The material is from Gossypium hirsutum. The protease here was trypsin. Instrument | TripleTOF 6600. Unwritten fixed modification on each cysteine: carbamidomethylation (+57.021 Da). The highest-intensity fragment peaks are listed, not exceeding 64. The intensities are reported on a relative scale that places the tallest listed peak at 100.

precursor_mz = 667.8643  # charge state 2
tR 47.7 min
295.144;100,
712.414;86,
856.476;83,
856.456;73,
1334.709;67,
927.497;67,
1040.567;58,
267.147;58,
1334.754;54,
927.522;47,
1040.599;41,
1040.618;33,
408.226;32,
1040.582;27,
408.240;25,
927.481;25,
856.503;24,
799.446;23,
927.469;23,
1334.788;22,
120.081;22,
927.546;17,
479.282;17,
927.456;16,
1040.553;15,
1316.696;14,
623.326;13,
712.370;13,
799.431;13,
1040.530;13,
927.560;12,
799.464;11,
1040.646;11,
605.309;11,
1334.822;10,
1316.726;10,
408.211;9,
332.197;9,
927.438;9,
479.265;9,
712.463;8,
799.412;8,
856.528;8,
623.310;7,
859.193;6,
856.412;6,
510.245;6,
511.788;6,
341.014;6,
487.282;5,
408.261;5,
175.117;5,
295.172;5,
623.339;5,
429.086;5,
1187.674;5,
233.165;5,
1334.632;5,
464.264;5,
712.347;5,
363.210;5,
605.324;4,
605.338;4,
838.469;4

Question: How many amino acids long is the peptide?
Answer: The peptide is 13 residues long.

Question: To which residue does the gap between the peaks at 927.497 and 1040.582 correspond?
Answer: Here the gap is 113.085, a match for leucine or isoleucine (L/I) with its residue mass of 113.084.

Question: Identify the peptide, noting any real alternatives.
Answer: FFLAGSPQGGVVR
Reliability: 0.99

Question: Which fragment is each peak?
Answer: 295.14 is b2 | 712.41 is y7 | 856.46 is y9 | 927.50 is y10 | 267.15 is a2 | 408.23 is b3 | 1040.58 is y11 | 799.45 is y8 | 120.08 is Imm-F | 623.33 is b6 | 605.31 is b6-H2O | 332.20 is int(FLA) | 479.27 is b4 | 511.79 is y11-H2O++ | 175.12 is y1 | 1187.67 is y12 | 838.47 is y9-H2O

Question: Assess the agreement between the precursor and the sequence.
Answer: The error is -0.2 ppm relative to the theoretical m/z of 667.8644.

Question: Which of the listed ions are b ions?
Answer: b2, b3, b4 and b6.